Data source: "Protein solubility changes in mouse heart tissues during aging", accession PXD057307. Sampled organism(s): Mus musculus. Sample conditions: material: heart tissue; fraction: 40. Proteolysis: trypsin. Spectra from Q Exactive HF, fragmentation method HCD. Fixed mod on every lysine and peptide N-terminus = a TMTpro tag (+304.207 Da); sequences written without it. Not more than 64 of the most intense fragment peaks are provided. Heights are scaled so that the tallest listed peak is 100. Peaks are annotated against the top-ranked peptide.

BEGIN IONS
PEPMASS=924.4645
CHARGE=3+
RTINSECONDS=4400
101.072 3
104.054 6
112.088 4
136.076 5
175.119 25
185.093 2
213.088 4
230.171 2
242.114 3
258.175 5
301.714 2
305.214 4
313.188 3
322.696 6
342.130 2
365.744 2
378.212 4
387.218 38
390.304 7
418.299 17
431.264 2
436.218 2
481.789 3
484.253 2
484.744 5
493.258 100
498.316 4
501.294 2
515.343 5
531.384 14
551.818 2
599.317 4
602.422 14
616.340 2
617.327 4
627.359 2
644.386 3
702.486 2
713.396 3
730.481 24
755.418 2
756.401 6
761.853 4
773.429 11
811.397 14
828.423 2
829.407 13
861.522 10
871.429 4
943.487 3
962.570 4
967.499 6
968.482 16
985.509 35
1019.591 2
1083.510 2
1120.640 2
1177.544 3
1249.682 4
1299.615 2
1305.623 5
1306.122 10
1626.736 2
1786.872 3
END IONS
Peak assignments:
m/z 101.072: imm. Q
m/z 104.054: imm. M
m/z 112.088: imm. R-NH3
m/z 136.076: imm. Y
m/z 175.119: y1
m/z 185.093: internal-DP-CO
m/z 213.088: internal-DP
m/z 258.175: y4++
m/z 305.214: cleaved tag
m/z 313.188: internal-LAQ
m/z 322.696: y5++
m/z 342.130: internal-PDE
m/z 378.212: y6-H2O++
m/z 387.218: y6++
m/z 390.304: a1
m/z 418.299: b1
m/z 436.218: y7-NH3++
m/z 484.253: y8-H2O++
m/z 484.744: y8-NH3++
m/z 493.258: y8++
m/z 498.316: y4-NH3
m/z 515.343: y4
m/z 531.384: b2
m/z 602.422: b3
m/z 627.359: y5-NH3
m/z 644.386: y5
m/z 702.486: a4
m/z 730.481: b4
m/z 755.418: y6-H2O
m/z 756.401: y6-NH3
m/z 761.853: y12++
m/z 773.429: y6
m/z 861.522: b5
m/z 871.429: y7-NH3
m/z 962.570: b6
m/z 967.499: y8-H2O
m/z 968.482: y8-NH3
m/z 985.509: y8
m/z 1019.591: b7
m/z 1083.510: y9-NH3
m/z 1120.640: b8
m/z 1177.544: y20++
m/z 1249.682: b9
m/z 1786.872: b13
ID: ILAQMTGTEYMQDPDEEALRR, secure, 99%
Mass error: +4.5 ppm
Matched intensity: 84%
Backbone bonds with an ion: 14 of 20
Protein's organism: Mus musculus
Order not fixed by the main ion series: Y10-D13, P14-D15, A18-R20